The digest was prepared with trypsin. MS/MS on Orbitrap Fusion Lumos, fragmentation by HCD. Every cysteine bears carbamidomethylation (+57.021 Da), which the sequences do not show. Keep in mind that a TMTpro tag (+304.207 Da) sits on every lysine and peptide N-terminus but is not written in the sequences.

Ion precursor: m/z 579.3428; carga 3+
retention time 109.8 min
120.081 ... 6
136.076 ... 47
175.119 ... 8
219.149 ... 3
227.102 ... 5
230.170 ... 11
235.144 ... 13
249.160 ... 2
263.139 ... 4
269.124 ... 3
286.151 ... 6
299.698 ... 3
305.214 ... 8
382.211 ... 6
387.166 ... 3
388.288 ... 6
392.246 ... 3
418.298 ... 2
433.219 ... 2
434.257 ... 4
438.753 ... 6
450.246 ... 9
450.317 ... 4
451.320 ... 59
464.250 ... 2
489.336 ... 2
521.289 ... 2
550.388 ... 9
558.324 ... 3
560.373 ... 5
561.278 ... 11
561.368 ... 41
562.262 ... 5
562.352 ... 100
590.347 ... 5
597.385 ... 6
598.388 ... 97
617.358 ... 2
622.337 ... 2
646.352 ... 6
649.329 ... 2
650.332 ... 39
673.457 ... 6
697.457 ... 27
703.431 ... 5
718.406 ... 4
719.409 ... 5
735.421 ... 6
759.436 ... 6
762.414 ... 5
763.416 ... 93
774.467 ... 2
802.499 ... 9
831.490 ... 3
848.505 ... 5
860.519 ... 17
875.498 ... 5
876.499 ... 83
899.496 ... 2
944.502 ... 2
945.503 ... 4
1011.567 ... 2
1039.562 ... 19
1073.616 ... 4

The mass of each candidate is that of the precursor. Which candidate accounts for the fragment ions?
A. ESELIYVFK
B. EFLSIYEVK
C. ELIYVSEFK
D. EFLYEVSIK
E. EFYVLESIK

Best fit: A
Matches (b and y ions) = 11 for A, 3 for B, 4 for C, 2 for D and 2 for E.

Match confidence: 0.99
Peak labels: immonium F (120.08); immonium Y (136.08); internal-YV-CO (235.14); internal-YV (263.14); y2++ (299.70); tag ion (305.21); b1 (434.26); y1 (451.32); b2 (521.29); y2 (598.39); a3 (622.34); b3 (650.33); y3 (697.46); a4 (735.42); b4 (763.42); a5 (848.51); y4 (860.52); b5 (876.50); a6 (1011.57); b6 (1039.56)